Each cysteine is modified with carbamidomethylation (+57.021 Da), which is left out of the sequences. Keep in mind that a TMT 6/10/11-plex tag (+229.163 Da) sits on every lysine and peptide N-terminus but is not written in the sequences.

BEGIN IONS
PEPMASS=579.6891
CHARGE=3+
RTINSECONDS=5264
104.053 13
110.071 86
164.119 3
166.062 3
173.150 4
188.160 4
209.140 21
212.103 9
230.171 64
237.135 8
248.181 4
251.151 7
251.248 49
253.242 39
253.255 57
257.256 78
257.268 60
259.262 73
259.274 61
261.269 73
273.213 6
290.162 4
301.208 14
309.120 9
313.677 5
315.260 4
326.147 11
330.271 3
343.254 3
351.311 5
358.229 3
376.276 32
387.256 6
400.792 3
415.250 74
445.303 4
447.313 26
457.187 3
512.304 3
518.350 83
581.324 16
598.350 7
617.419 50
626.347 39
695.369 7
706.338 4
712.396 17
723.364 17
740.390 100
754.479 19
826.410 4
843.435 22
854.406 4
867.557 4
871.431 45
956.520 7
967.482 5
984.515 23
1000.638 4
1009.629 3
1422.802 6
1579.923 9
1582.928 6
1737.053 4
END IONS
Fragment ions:
376.276,y1 +K
343.254,b1 +L
315.260,a1
1737.053,parent
230.171,intact tag
Shortlist:
  LKQFQEEK	0.40
Measured neutral mass: 1736.045 Da

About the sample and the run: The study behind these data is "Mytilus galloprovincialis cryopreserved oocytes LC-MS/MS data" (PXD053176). Species: Mytilus galloprovincialis. Experimental condition: material: oocytes; multiplexed conditions: seawater control, DMSO 1.5 M, ethylene glycol 1.5 M, each cryoprotectant with flash freezing or monitored slow freezing; fraction: 6. The digestion used trypsin. The peptides were measured on LTQ Orbitrap Elite.